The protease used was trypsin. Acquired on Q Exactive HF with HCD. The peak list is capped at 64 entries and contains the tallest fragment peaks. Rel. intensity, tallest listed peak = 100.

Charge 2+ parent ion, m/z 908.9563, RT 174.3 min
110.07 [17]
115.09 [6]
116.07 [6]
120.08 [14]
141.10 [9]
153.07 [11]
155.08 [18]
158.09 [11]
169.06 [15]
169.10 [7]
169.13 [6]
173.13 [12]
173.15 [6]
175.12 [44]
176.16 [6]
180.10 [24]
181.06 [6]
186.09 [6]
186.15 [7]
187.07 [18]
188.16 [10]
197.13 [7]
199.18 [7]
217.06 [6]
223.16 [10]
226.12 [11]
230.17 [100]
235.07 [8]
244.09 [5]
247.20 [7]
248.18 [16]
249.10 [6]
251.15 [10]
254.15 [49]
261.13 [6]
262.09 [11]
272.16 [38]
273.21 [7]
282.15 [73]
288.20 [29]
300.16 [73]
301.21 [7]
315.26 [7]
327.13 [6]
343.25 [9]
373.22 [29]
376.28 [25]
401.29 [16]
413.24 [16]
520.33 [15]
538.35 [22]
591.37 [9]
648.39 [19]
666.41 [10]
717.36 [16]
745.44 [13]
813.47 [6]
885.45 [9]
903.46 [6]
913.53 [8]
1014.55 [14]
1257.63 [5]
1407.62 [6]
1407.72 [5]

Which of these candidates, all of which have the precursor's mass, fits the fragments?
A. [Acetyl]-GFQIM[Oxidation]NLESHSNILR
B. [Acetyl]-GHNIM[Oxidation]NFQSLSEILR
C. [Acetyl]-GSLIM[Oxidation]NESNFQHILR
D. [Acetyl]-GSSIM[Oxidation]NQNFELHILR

[Acetyl]-GSLIM[Oxidation]NESNFQHILR, candidate C. b and y ions matched in the spectrum: 3 for A, 3 for B, 11 for C and 5 for D.

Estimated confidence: very strong
Ion assignments:
175.12	y1
288.20	y2
401.29	y3
538.35	y4
666.41	y5
813.47	y6
1014.55	y8
1257.63	y10
187.07	b2
300.16	b3
413.24	b4
158.09	y1-NH3
169.06	b2-H2O
282.15	b3-H2O
272.16	a3
223.16	internal-HI-CO
244.09	internal-NE
251.15	internal-HI
261.13	internal-IM[Oxidation]
262.09	internal-M[Oxidation]N
110.07	imm(H)
120.08	imm(F)